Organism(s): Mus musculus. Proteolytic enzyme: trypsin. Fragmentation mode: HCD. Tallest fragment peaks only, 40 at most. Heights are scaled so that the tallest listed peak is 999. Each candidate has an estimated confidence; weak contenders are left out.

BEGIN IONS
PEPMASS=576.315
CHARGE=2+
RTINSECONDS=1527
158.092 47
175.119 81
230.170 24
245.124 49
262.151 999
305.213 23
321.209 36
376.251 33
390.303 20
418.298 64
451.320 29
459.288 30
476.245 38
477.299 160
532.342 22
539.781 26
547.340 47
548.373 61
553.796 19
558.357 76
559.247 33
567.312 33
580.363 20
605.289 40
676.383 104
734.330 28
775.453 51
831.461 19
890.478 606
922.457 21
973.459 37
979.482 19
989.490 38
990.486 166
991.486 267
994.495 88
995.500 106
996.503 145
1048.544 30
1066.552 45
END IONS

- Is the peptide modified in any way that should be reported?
  Yes, the following: a TMTpro tag on the N-terminus.

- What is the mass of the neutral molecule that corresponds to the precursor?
  In daltons, 1150.615, from (m/z − 1.00728) × 2.

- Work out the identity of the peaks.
  * 262.151 = y2
* 890.478 = b5
* 676.383 = b3
* 175.119 = y1
* 418.298 = b1
* 775.453 = b4
* 245.124 = y2-NH3
* 547.340 = b2
* 158.092 = y1-NH3
* 605.289 = y5
* 476.245 = y4
* 567.312 = prec-H2O²⁺
* 734.330 = y6
* 305.213 = intact tag
* 390.303 = a1

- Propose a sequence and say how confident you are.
  [+304.2071]-IEEVDSR
Estimated confidence: very high, 99%
Competing matches: n/a

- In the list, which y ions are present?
  y1, y2, y4, y5 and y6.